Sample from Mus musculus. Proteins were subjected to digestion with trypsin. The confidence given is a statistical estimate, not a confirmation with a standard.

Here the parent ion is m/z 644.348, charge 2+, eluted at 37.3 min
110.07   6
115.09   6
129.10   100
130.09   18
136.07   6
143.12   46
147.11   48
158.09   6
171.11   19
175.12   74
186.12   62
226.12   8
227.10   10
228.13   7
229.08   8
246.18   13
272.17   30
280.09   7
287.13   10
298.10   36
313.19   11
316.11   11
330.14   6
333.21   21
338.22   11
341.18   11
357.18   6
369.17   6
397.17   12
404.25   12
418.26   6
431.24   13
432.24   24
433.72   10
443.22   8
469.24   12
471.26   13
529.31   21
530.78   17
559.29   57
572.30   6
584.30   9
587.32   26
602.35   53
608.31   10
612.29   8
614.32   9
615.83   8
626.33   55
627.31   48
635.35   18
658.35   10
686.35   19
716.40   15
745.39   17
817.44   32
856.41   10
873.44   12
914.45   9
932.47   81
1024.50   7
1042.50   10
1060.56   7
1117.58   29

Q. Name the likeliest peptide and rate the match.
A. GLGKDTNPTASVK (99%)

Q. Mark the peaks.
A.
147.11  y_1 +K
246.18  y_2 +V
333.21  y_3 +S
404.25  y_4 +A
602.35  y_6 +PT
716.40  y_7 +N
817.44  y_8 +T
932.47  y_9 +D
1060.56  y_10 +K
530.78  y_10^2+
1117.58  y_11 +G
559.29  y_11^2+
615.83  y_12^2+ +L
171.11  b_2 +GL
228.13  b_3 +G
471.26  b_5 +KD
572.30  b_6 +T
686.35  b_7 +N
1042.50  b_11
129.10  y_1-18
130.09  y_1-17
914.45  y_9-18
338.22  b_4-18
433.72  b_9-18^2+
469.24  b_10-18^2+
1024.50  b_11-18
143.12  a_2
658.35  a_7
635.35  prec-18^2+
186.12  internal GK
357.18  internal PTAS

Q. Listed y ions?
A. y1, y2, y3, y4, y6, y7, y8, y9, y10, y11 and y12.

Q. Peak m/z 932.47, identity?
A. The signal at m/z 932.47 is annotated y_9: the last 9 residues (DTNPTASVK), charge 1+.

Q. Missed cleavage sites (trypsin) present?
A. 1, C-terminal to K4.